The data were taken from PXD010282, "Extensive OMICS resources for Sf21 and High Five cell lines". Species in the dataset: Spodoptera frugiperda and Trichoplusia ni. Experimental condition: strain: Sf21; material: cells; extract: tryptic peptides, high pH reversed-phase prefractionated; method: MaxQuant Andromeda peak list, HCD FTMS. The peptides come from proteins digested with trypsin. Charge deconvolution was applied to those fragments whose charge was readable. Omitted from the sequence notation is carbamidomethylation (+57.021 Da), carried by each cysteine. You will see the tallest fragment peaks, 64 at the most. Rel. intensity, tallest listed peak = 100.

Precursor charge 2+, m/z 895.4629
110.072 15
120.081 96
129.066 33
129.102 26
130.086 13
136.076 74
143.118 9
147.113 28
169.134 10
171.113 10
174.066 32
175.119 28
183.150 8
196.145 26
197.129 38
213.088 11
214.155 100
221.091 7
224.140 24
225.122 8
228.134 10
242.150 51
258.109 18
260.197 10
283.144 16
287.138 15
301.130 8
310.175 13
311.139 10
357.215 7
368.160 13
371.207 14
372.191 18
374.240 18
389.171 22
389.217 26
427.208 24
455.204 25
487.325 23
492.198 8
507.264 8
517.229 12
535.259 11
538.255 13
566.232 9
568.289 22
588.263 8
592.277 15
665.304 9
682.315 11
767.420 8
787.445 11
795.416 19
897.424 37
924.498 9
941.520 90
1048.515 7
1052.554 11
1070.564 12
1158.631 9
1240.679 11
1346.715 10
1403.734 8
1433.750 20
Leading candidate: GAEVSTSAESLLELVER (90%)
Elemental formula: C75H128N20O30
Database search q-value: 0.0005
Protein match: LOW QUALITY PROTEIN: protein ELYS (LOC118272375, A0A9R0F7Q0)
Observed mass: 1788.911 Da
Identified fragments:
110.072 15 n/a
120.081 96 n/a
129.066 33 b2
129.102 26 n/a
130.086 13 n/a
136.076 74 n/a
143.118 9 n/a
147.113 28 n/a
169.134 10 n/a
171.113 10 n/a
174.066 32 n/a
175.119 28 y1
183.150 8 n/a
196.145 26 n/a
197.129 38 n/a
213.088 11 n/a
214.155 100 n/a
221.091 7 n/a
224.140 24 n/a
225.122 8 n/a
228.134 10 n/a
242.150 51 n/a
258.109 18 b3
260.197 10 n/a
283.144 16 n/a
287.138 15 y2-17
301.130 8 n/a
310.175 13 n/a
311.139 10 n/a
357.215 7 n/a
368.160 13 n/a
371.207 14 n/a
372.191 18 n/a
374.240 18 n/a
389.171 22 n/a
389.217 26 n/a
427.208 24 n/a
455.204 25 n/a
487.325 23 n/a
492.198 8 n/a
507.264 8 n/a
517.229 12 n/a
535.259 11 n/a
538.255 13 n/a
566.232 9 n/a
568.289 22 n/a
588.263 8 n/a
592.277 15 n/a
665.304 9 n/a
682.315 11 n/a
767.420 8 n/a
787.445 11 n/a
795.416 19 n/a
897.424 37 n/a
924.498 9 n/a
941.520 90 n/a
1048.515 7 n/a
1052.554 11 n/a
1070.564 12 y9-17
1158.631 9 y10
1240.679 11 n/a
1346.715 10 y12
1403.734 8 n/a
1433.750 20 y13